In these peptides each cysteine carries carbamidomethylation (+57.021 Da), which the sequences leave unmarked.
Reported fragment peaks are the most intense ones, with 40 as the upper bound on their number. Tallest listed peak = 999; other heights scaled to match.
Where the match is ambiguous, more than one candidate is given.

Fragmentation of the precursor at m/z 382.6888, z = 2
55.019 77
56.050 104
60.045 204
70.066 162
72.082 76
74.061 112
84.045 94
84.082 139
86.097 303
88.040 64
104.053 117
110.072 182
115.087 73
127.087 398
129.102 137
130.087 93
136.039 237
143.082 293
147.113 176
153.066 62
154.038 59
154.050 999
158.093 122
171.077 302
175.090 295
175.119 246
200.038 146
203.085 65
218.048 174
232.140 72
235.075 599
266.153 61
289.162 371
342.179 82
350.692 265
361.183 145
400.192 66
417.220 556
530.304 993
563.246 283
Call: SM(ox)IQGGR
Confidence: 0.99
Mods: oxidation on M2 | Chemical formula: C29H53N11O11S | Monoisotopic mass: 763.3647 Da | Precursor mass error: -2.1 ppm | Explained intensity: 48% | Bonds covered: 5 of 6 | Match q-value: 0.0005
Identified fragments:
60.045  a1
84.045  immonium Q-17
86.097  immonium L/I
104.053  immonium M
158.093  y1-17
171.077  b2-64
175.119  y1
232.140  y2
235.075  b2
289.162  y3
350.692  prec-64(2+)
400.192  y4-17
417.220  y4
530.304  y5

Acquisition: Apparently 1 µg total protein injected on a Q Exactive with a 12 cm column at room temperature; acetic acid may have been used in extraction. The proteins had been digested by trypsin. Fragmented by HCD.